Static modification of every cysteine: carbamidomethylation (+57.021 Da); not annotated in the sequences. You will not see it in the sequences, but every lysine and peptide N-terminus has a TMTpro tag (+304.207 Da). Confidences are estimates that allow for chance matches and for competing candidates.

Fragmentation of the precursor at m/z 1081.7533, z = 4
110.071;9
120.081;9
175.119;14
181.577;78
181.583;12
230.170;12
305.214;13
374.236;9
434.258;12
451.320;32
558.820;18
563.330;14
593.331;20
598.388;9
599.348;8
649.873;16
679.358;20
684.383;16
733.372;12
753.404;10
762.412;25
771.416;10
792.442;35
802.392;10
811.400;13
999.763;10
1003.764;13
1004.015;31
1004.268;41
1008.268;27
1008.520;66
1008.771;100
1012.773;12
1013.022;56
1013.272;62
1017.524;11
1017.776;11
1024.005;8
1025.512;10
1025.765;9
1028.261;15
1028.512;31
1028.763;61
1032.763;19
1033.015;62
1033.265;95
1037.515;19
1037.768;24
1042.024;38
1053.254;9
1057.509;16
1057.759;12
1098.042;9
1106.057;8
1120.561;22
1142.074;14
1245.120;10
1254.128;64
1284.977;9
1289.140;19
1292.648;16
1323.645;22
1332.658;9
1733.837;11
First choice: ESSAIPARS[+79.9663]LS[+79.9663]SS[+79.9663]PQAQPPRPAELSDEEVAELFQR
Conf.: 0.75
Next best: ESSAIPARS[+79.9663]LSS[+79.9663]S[+79.9663]PQAQPPRPAELSDEEVAELFQR 0.05; ESSAIPARS[+79.9663]LS[+79.9663]S[+79.9663]SPQAQPPRPAELSDEEVAELFQR 0.05
Species: Mus musculus
Peak identities for the leading candidate: 120.081 [imm(F)], 175.119 [y1], 305.214 [whole tag], 434.258 [b1], 558.820 [b8^2+], 563.330 [y4], 593.331 [b9-H3PO4^2+], 649.873 [b10-H3PO4^2+], 679.358 [b4], 733.372 [b11-H3PO4^2+], 792.442 [b5], 1033.015 [y18-H2O^2+], 1042.024 [y18^2+], 1106.057 [y19^2+], 1120.561 [y9], 1245.120 [y22-H2O^2+], 1254.128 [y22^2+]

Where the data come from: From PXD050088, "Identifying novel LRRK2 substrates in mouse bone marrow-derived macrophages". Origin (species): Mus musculus. Sample conditions: material: bone marrow-derived macrophages. The enzyme used for digestion was trypsin. Instrument: Orbitrap Eclipse, HCD.